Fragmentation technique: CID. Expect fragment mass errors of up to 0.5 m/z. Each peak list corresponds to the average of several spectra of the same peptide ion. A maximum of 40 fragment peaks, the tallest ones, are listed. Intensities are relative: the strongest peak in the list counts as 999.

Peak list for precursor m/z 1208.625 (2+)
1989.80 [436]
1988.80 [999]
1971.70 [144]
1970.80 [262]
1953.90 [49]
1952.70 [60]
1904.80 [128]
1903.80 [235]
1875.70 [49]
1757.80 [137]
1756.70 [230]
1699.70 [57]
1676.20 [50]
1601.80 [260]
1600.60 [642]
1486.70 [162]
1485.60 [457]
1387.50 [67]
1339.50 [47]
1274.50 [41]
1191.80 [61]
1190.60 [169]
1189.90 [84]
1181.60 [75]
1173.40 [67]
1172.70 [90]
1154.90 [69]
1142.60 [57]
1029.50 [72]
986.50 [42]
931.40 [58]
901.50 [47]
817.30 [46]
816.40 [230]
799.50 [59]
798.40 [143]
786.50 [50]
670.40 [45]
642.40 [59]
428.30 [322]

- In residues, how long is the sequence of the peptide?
  The peptide has 23 residues.

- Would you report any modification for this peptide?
  No modifications to list.

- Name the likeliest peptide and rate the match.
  {"AIQTVFGVDPDMIQDGSTIPIAK": "secure"}

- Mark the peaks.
  428.30  y4
642.40  y6
786.50  y8
798.40  b8-H2O
799.50  b8-H2O 13C
816.40  b8
817.30  b8 13C
901.50  y9
931.40  b9
1029.50  y10
1142.60  y11
1274.50  b12
1387.50  b13
1485.60  y14
1486.70  y14 13C
1600.60  y15
1699.70  y16
1756.70  y17
1757.80  y17 13C
1875.70  b18
1903.80  y18
1904.80  y18 13C
1970.80  b19-H2O
1971.70  b19-H2O 13C
1988.80  b19
1989.80  b19 13C

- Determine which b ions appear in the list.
  b8, b9, b12, b13, b18 and b19.

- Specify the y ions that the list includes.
  y4, y6, y8, y9, y10, y11, y14, y15, y16, y17 and y18.